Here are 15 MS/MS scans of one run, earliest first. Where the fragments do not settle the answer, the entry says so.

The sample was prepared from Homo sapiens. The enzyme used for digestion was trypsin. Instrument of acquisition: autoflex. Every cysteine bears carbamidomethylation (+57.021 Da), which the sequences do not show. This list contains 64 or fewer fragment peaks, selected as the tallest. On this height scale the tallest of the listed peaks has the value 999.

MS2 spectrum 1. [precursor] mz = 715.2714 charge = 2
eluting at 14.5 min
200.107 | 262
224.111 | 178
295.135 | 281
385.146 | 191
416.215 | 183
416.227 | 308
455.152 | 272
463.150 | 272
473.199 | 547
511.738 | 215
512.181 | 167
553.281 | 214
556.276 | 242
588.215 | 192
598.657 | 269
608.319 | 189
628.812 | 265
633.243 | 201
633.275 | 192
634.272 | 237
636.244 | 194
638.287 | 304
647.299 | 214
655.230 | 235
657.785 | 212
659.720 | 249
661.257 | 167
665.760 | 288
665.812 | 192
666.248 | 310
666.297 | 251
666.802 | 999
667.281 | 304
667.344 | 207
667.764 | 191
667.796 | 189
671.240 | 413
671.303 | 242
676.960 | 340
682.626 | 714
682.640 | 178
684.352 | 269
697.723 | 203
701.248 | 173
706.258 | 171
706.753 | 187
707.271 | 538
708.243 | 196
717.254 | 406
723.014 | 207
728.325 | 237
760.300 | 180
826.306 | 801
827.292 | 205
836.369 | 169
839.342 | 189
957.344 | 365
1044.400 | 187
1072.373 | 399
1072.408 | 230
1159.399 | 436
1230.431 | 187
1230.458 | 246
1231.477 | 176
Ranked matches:
1. AQASDMGGES[+79.9663]PGSR	98%
Precursor error: -4.1 ppm; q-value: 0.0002; Protein: Lipopolysaccharide-responsive and beige-like anchor protein (LRBA, P50851); Specificity: one end was not made by the enzyme
Peak assignments:
385.15	y7++
416.23	y4
473.20	b5
661.26	b7
671.24	y13-NH3++
671.30	y7-H3PO4
701.25	b8-NH3
706.26	p-H2O++
706.75	p-NH3++
728.33	y8-H3PO4
826.31	y8
957.34	y9
1072.37	y10
1159.40	y11
1230.46	y12

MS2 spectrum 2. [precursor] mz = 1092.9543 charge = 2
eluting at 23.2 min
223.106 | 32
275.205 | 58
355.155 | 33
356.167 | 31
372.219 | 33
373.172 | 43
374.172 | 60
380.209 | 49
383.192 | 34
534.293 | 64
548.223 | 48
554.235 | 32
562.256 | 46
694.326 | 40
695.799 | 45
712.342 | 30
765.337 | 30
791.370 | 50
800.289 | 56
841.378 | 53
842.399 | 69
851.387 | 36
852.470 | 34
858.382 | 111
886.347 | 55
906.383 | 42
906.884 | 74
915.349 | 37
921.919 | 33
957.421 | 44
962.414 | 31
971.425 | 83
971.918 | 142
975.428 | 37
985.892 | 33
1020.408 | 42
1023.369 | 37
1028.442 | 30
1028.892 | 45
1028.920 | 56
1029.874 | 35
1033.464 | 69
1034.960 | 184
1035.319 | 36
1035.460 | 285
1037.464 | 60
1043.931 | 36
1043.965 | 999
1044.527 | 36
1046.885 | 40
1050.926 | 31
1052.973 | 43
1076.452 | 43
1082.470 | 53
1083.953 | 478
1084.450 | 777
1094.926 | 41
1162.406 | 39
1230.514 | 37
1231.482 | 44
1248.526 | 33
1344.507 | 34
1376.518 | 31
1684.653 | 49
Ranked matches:
1. EDKPEIEDVGS[+79.9663]DEEEEKK	70%
Peak assignments:
275.21	y2
355.16	b3-H2O
373.17	b3
694.33	b6-H2O
712.34	b6
791.37	y6
841.38	b7
906.38	y7
906.88	y15++
921.92	y16-H3PO4++
962.41	y16-NH3++
975.43	y8-H3PO4
1028.44	y17++
1037.46	b9-H2O
1043.97	p-H3PO4++
1083.95	p-H2O++
1084.45	p-NH3++
1344.51	y11
1376.52	b12-H2O

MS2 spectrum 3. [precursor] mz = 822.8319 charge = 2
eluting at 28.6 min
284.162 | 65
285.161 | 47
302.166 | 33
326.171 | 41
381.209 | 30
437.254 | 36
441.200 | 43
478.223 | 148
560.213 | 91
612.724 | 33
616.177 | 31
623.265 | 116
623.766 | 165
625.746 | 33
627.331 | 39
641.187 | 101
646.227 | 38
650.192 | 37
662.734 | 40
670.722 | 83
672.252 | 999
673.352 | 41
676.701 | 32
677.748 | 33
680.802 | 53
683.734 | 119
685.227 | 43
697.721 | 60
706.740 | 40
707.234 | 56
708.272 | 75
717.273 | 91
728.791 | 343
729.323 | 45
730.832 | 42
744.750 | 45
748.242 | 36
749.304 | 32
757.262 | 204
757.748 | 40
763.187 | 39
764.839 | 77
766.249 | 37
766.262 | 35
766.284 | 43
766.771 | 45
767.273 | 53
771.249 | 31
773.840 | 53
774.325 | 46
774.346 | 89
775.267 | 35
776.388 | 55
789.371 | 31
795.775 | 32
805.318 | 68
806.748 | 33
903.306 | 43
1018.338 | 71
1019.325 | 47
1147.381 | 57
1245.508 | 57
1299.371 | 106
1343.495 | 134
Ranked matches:
1. STLPVEDEES[+79.9663]SESR	85%
Precursor error: -4.3 ppm; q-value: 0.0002; Protein: General transcription factor II-I (GTF2I, P78347); Specificity: one end was not made by the enzyme
Peak assignments:
284.16	b3-H2O
302.17	b3
326.17	PVE internal
381.21	b4-H2O
441.20	PVED internal
478.22	y4
623.27	y11-H3PO4++
623.77	y11-H3PO4++ M+1
627.33	b6
672.25	y11++
728.79	y12++
773.84	p-H3PO4++
774.35	p-H3PO4++ M+1
805.32	y7-H3PO4
903.31	y7
1018.34	y8
1147.38	y9
1245.51	y11-H3PO4
1343.50	y11

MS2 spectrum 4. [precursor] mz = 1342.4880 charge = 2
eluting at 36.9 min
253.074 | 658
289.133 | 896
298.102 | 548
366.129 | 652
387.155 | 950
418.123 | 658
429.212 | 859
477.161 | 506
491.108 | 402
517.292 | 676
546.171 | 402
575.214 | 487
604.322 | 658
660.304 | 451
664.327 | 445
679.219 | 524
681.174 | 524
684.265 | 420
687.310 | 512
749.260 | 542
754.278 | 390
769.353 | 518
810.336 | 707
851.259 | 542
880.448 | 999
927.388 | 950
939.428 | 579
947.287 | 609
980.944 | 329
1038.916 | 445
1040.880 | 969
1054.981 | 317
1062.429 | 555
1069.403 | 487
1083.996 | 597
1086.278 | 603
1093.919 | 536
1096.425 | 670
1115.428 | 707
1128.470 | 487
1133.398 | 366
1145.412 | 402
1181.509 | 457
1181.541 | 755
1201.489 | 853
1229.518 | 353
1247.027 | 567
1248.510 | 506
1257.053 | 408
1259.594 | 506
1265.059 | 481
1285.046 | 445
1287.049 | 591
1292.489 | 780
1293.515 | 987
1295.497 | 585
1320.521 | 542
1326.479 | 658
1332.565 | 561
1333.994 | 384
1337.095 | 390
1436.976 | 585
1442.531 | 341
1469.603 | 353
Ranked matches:
1. CGVCSDTDEDNGNGEDFQS[+79.9663]ELQK	55%
Peak assignments:
289.13	a3
477.16	b4
517.29	y4
546.17	b5-H2O
679.22	b6
1293.52	p-H3PO4++
1333.99	p-NH3++

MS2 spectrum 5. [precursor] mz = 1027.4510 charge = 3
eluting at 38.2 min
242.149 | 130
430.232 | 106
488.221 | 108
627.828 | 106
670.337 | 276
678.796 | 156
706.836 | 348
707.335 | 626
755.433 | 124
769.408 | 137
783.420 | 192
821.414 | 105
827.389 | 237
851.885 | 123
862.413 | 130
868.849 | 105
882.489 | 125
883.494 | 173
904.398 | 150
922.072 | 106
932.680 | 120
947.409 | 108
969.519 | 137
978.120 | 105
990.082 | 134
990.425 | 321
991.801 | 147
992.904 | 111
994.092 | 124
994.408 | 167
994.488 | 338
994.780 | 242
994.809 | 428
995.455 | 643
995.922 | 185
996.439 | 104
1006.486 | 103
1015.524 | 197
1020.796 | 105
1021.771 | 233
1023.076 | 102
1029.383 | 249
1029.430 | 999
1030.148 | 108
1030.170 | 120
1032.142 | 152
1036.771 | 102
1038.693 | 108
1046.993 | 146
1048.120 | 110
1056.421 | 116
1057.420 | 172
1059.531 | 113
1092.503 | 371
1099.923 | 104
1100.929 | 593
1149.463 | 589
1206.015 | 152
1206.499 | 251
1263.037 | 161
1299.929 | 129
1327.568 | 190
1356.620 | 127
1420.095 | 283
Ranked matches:
1. IQGEELLVSECEGGS[+79.9663]PPASQDSNKDEPK	50%
2. IQGEELLVSECEGGSPPASQDS[+79.9663]NKDEPK	5%
Peak assignments for the first candidate:
242.15	b2
670.34	b6
706.84	y13++
783.42	b7
882.49	b8
969.52	b9
994.78	p-H3PO4+++
1021.77	p-NH3+++
1056.42	y19++
1099.92	y20++
1149.46	y21++
1206.02	y22++
1420.10	y26++

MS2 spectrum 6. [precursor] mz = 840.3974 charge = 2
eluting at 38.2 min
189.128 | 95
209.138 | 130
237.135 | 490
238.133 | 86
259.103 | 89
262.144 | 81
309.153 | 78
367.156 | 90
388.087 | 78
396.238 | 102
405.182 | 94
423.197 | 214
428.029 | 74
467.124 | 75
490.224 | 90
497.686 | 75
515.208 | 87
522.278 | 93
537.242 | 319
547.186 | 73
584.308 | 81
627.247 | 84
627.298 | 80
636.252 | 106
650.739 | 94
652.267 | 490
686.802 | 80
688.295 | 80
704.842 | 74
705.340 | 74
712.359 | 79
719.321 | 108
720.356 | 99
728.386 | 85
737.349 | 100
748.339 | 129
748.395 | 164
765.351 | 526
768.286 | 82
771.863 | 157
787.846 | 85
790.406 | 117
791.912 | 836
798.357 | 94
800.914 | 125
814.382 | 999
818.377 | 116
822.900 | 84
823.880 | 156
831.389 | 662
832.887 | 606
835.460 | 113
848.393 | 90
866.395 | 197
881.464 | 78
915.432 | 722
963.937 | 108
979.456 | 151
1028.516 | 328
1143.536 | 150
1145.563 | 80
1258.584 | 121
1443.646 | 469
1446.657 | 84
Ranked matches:
1. HVADNDITPY[+79.9663]LVSR	99%
Precursor error: +5.1 ppm; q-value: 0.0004; Protein: Serine/threonine-protein kinase PRP4 homolog (PRP4K, Q13523); Specificity: one end was not made by the enzyme
Peak assignments:
209.14	a2
237.14	b2
405.18	b4-H2O
423.20	b4
537.24	b5
652.27	b6
686.80	y11++
765.35	b7
771.86	y13++
814.38	y6
831.39	p-H2O++
848.39	b8-H2O
866.40	b8
915.43	y7
1028.52	y8
1143.54	y9
1443.65	y12

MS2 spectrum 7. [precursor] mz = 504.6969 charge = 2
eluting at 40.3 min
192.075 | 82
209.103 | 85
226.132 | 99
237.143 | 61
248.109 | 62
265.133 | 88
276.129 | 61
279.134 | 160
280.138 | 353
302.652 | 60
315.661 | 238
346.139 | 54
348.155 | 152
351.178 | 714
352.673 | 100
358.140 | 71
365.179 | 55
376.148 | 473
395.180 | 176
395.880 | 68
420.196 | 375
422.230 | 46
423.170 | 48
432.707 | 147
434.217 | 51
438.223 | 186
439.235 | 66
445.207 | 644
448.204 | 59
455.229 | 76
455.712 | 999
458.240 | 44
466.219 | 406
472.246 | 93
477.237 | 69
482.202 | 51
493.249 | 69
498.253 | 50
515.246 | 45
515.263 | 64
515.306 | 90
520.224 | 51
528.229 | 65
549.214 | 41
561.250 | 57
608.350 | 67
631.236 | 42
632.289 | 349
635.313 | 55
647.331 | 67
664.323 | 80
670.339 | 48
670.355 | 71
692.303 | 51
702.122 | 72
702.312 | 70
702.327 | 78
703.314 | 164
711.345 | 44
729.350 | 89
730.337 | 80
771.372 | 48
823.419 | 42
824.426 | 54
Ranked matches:
1. AHAWPS[+79.9663]PY	99%
Precursor error: -10.9 ppm; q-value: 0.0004; Protein: Retinoic acid-induced protein 3 (GPRC5A, Q8NFJ5); Specificity: one end was not made by the enzyme
Peak assignments:
209.10	b2
279.13	y2
280.14	b3
348.16	y3-H3PO4
365.18	b7-H3PO4++
395.18	HAW internal
420.20	y7-H3PO4++
438.22	a4
445.21	y4-H3PO4
448.20	b4-H2O
455.71	p-H3PO4++
466.22	b4
632.29	b6-H3PO4
702.33	y6-H3PO4
729.35	b7-H3PO4

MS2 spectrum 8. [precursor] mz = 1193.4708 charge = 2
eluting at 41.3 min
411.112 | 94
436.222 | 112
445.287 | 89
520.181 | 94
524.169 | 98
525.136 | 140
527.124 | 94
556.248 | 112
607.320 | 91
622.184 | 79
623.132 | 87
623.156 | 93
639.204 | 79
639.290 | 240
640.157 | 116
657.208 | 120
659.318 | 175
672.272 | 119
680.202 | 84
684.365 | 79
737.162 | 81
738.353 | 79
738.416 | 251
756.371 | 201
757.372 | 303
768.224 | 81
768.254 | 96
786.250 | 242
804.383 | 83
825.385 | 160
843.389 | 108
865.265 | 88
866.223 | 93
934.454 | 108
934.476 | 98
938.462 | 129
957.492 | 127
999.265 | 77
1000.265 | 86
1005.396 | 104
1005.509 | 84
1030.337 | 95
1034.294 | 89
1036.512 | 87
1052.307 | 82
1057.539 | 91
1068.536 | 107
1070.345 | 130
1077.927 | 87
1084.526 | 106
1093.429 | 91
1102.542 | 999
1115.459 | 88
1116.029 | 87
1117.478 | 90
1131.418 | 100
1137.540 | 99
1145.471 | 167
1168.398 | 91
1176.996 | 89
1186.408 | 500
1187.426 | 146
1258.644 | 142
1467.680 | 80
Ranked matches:
1. GGQS[+79.9663]DDDEDEGVPASYHTVSLQ	90%
Precursor error: -0.5 ppm; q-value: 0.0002; Protein: Golgi-specific brefeldin A-resistance guanine nucleotide exchange factor 1 (GBF1, Q92538); Specificity: one end was not made by the enzyme
Peak assignments:
525.14	b5
556.25	PASYH internal
623.13	b6-NH3
640.16	b6
657.21	b7-H3PO4
684.37	y6
786.25	b8-H3PO4
866.22	b8-H2O
934.45	y8
999.27	b9
1000.27	b9 M+1
1005.51	y9
1030.34	b10-H3PO4
1084.53	y10-H2O
1102.54	y10
1186.41	b12-H3PO4
1258.64	y12

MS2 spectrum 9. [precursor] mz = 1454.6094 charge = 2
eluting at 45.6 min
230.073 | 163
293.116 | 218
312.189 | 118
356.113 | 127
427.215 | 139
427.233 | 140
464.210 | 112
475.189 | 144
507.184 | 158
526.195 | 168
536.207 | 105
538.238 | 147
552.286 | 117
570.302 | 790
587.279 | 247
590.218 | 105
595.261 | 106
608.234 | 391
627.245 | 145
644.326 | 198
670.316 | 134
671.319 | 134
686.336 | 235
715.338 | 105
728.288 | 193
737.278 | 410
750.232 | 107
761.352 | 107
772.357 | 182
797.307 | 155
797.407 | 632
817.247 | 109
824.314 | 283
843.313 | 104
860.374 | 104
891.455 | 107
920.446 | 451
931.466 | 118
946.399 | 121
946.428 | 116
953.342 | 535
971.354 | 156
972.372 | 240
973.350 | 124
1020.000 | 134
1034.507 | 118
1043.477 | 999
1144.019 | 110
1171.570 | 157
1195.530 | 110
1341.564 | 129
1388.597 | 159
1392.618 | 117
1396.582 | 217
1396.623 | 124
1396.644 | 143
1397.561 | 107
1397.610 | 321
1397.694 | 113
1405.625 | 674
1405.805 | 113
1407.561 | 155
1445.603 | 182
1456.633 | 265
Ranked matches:
1. EYYSTESEPLT[+79.9663]NGGQKPSSSDTFFR with an M+1 precursor	25%
2. EYYSTES[+79.9663]EPLTNGGQKPSSSDTFFR with an M+1 precursor	25%
3. EYY[+79.9663]STESEPLTN[+0.9840]GGQKPSSSDTFFR	15%
4. EYYS[+79.9663]TESEPLTNGGQKPSSSDTFFR with an M+1 precursor	10%
Peak assignments for the first candidate:
293.12	b2
427.22	SEPL internal
552.29	y4-H2O
570.30	y4
670.32	y12-NH3++
772.36	y6
946.43	y8
971.35	b8-H2O
1043.48	y9
1171.57	y10
1396.58	b12-H3PO4
1396.64	y13-NH3
1445.60	p-NH3++

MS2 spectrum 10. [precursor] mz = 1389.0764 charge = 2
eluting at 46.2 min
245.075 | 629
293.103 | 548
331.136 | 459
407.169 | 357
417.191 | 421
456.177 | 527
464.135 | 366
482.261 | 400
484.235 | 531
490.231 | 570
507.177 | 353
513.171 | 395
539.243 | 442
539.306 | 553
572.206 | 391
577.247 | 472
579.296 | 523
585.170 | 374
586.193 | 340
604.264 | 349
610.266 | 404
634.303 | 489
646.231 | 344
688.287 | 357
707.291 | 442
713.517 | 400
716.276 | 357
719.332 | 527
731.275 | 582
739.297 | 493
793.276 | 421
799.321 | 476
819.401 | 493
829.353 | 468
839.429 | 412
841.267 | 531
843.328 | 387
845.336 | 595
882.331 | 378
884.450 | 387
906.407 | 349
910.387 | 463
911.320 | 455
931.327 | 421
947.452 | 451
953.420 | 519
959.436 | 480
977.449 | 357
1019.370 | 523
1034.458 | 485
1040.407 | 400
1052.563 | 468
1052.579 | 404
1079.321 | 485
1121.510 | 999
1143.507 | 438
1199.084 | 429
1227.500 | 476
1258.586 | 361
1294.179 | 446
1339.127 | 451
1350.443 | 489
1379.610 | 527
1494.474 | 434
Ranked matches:
1. YYEDLDEVSSTSS[+79.9663]VSQSLESEDAR with an M+1 precursor	20%
2. YYEDLDEVSSTS[+79.9663]SVSQSLESEDAR with an M+1 precursor	20%
3. YYEDLDEVSS[+79.9663]TSSVSQSLESEDAR with an M+1 precursor	10%
4. YYEDLDEVS[+79.9663]STSSVSQSLESEDAR with an M+1 precursor	5%
Peak assignments for the first candidate:
456.18	b3
490.23	y4
577.25	y5
688.29	y6-H2O
799.32	b6
906.41	y8
1034.46	y9
1121.51	y10

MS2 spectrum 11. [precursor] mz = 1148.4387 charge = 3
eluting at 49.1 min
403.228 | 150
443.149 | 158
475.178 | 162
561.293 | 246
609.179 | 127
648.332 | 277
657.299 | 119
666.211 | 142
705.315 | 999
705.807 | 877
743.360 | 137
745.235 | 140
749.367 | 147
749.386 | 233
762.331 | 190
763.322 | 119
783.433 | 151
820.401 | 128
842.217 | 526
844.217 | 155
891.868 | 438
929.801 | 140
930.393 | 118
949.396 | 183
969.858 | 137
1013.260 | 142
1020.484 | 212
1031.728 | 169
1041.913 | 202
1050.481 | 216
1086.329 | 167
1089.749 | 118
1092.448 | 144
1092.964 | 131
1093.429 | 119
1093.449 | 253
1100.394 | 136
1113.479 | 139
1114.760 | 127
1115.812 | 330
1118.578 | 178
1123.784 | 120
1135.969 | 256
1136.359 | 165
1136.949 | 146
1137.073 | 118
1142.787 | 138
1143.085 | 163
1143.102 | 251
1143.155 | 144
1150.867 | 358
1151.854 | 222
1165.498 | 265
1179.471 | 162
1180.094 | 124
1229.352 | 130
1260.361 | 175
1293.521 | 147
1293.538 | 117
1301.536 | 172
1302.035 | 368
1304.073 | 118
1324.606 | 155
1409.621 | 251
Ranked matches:
1. SDDES[+79.9663]NNPFSSTDANGDSNPFDDDATSGTEVR	65%
2. S[+79.9663]DDESNNPFSSTDANGDSNPFDDDATSGTEVR	25%
Protein: Protein kinase C and casein kinase substrate in neurons protein 2 (PACSIN2, Q9UNF0)
Peak assignments for the first candidate:
403.23	y3
475.18	PFDD internal
561.29	y5
648.33	y6
705.32	y13++
749.39	y7
762.33	y14++
820.40	y8
842.22	b7
891.87	y17++
1041.91	y20++
1050.48	y10
1086.33	b9
1092.45	y21++
1135.97	y22++
1165.50	y11
1179.47	y23++
1301.54	y25++
1302.04	y25++ M+1
1409.62	y13

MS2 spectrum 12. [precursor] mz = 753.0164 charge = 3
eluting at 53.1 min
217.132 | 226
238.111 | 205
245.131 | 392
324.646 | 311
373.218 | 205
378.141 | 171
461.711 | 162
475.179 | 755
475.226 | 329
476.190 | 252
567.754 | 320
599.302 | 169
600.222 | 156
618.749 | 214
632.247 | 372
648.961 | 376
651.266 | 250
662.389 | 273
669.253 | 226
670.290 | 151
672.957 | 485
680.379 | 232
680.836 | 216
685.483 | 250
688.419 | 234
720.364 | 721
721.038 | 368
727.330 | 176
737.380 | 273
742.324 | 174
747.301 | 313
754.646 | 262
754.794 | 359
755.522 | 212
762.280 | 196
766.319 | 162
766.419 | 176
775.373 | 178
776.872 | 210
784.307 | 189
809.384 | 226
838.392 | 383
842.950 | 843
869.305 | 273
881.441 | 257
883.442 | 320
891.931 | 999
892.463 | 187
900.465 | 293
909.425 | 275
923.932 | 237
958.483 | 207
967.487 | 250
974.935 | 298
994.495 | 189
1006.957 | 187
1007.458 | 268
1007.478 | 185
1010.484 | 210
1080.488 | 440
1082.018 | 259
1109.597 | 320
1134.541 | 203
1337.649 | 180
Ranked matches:
1. PFDDPPDLLIPDRS[+79.9663]PEPTR	95%
Precursor error: -8.4 ppm; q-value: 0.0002; Protein: Peptidyl-prolyl cis-trans isomerase-like 4 (PPIL4, Q8WUA2); Specificity: one end was not made by the enzyme
Peak assignments:
217.13	a2
245.13	b2
373.22	y3
461.71	y7++
475.18	b4
567.75	y9++
651.27	b6-H2O
680.84	y11++
720.36	p-H3PO4+++
737.38	y12++
762.28	PDRS[+79.9663]PE internal
766.32	y6
784.31	b7
842.95	y15-H3PO4++
883.44	y15-NH3++
891.93	y15++
900.47	y16-H3PO4++
1006.96	y17++
1007.46	y17++ M+1
1010.48	b9
1080.49	y18++

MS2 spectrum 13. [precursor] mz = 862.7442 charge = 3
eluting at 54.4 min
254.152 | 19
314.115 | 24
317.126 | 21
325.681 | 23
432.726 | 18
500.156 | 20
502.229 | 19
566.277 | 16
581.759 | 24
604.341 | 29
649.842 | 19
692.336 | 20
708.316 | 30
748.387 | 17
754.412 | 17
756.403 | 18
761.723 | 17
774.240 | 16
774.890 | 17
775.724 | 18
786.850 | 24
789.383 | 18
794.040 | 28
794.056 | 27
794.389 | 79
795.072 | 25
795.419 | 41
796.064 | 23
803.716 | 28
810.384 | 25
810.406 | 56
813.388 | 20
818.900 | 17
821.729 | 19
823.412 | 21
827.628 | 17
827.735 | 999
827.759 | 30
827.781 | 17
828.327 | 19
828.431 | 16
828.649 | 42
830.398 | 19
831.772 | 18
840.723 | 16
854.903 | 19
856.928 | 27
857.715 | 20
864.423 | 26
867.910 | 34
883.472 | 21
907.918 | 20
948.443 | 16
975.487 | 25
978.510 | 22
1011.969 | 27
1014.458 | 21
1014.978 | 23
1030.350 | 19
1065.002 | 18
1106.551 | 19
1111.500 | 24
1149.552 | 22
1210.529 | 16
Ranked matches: no reliable match

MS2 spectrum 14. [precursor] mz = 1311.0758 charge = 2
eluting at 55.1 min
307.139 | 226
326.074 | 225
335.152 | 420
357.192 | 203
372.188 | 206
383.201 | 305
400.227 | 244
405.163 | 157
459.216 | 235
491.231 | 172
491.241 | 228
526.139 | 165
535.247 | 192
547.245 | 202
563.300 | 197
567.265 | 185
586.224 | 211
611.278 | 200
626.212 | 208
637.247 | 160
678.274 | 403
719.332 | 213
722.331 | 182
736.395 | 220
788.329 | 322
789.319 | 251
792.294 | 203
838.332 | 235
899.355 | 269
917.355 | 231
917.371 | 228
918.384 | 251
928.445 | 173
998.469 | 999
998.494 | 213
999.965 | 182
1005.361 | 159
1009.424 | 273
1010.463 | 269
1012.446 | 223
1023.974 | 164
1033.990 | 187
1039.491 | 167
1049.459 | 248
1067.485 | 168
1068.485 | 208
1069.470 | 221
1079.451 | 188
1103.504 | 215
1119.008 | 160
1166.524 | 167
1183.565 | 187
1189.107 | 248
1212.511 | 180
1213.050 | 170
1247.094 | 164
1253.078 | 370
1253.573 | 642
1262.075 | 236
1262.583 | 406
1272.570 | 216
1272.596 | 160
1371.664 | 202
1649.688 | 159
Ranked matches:
1. ASAAASS[+79.9663]PAGGGAEALELLEHCGVCR	80%
Peak assignments:
326.07	ASS[+79.9663] internal
335.15	y2
372.19	b5
459.22	b6
491.24	y4
626.21	b7
788.33	y6
899.36	y7-H2O
917.37	y7
998.47	y19++
1012.45	y8-H2O
1067.49	b14-H3PO4
1068.49	b14-H3PO4 M+1
1262.08	p-H3PO4++
1262.58	p-H3PO4++ M+1
1272.57	y10

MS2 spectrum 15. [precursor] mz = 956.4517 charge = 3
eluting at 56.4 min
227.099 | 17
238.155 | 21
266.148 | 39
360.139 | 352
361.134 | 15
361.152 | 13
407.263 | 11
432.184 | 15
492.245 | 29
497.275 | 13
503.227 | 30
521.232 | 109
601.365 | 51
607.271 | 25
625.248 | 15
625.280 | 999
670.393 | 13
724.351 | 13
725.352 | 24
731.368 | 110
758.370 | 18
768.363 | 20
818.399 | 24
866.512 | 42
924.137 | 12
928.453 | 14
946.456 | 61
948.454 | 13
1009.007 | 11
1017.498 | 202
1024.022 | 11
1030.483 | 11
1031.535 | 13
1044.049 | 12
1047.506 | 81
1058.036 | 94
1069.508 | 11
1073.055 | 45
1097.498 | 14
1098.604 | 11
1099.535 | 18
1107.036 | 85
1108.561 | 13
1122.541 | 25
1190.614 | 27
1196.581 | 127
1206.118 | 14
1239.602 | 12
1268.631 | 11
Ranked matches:
1. ASGSFAPISQTPPSFS[+79.9663]PPPPLVPPAPED	80%
2. ASGSFAPISQTPPS[+79.9663]FSPPPPLVPPAPED	5%
Protein: Sorbin and SH3 domain-containing protein 1 (SORBS1, Q9BX66)
Peak assignments for the first candidate:
227.10	PE internal
266.15	PPA internal
360.14	y3
407.26	PPLV internal
432.18	b5-H2O
492.25	PPAPE internal
503.23	b6-H2O
521.23	b6
601.37	PPPPLV internal
607.27	y6-H2O
625.28	y6
724.35	y7
731.37	b8
818.40	b9
928.45	b10-H2O
946.46	b10
1030.48	b11-NH3
1031.54	y10
1047.51	b11